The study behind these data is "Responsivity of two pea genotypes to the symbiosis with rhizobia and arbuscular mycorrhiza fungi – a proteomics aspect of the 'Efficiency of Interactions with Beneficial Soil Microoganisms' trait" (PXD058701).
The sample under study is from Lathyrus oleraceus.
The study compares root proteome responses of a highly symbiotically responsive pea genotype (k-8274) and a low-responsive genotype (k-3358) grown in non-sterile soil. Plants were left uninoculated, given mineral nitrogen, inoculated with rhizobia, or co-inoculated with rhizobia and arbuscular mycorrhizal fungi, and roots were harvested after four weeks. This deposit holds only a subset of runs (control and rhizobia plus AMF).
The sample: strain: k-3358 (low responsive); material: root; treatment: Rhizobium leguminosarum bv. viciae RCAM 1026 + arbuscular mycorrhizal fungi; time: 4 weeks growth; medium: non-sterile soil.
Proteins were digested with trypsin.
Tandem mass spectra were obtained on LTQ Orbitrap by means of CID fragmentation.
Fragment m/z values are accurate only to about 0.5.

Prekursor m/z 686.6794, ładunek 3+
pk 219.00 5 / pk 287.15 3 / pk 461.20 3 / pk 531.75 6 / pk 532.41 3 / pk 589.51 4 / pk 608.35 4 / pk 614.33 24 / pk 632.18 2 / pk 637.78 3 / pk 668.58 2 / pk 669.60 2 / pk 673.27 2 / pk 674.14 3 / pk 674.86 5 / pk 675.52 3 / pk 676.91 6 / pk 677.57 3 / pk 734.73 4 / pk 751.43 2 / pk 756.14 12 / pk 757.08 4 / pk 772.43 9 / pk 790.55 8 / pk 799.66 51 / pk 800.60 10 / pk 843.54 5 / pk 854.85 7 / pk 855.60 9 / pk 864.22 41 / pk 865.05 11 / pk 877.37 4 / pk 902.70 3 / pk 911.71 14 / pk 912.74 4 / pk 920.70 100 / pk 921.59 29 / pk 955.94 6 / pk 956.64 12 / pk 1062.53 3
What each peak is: y8+ (877.37), y10+ (1062.53), y10++ (531.75), y11++ (589.51), y13++ (756.14), y14++ (799.66), y15++ (864.22), y16++ (920.70), y17++ (955.94), b2+ (219.00), b4+ (461.20), b17++ (956.64), y7-H2O+ (772.43), y15-H2O++ (854.85), y5-H2O+ or y16+++ (614.33), y16-H2O++ or y16-NH3++ (911.71)
Assignment: FALESFWDGKSSAEDLKK, firm
PTMs: none; Calculated mass: 2057.0106 Da; Precursor mass error: +2.8 ppm; Explained intensity: 70%; Protein match: 5-methyltetrahydropteroyltriglutamate--homocysteine S-methyltransferase (KIW84_032937, A0A068LJH6); Species: Pisum sativum